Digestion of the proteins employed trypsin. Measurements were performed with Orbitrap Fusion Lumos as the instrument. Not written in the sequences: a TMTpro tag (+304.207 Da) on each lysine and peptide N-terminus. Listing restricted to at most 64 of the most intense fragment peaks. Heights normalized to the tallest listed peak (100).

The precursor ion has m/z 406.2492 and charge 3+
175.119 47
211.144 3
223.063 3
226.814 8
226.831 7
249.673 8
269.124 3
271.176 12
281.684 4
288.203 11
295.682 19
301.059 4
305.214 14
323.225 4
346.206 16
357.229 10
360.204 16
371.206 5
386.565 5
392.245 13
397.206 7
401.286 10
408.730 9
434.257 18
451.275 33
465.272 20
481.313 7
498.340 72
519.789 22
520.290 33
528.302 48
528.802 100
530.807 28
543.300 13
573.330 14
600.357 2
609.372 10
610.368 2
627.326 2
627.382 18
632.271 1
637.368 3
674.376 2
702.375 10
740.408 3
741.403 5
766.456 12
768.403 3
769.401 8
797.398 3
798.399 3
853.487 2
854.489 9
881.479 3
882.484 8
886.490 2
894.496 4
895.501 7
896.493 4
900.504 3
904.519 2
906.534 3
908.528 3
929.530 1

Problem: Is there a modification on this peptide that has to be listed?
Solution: No, there is none to report.

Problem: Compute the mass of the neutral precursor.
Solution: In daltons, 1215.726, from (m/z − 1.00728) × 3.

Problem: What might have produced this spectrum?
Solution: EREPILR, probability 0.99

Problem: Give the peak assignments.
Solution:
175.119,y1
211.144,PI internal
249.673,y4²⁺
271.176,y2-NH3
288.203,y2
295.682,b2²⁺
305.214,whole tag
360.204,b3²⁺
392.245,y6²⁺
401.286,y3
408.730,b4²⁺
434.257,b1
465.272,b5²⁺
481.313,y4-NH3
498.340,y4
573.330,b2-NH3
609.372,y5-H2O
627.382,y5
702.375,b3-NH3
766.456,y6-NH3
929.530,b5

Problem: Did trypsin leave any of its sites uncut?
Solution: No cut occurred after R2, so the count is 1.

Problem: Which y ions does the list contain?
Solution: y1, y2, y3, y4, y5 and y6.

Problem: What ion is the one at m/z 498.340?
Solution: The peak at m/z 498.340 comes from y4, that is, the last 4 residues (PILR), charge 1+.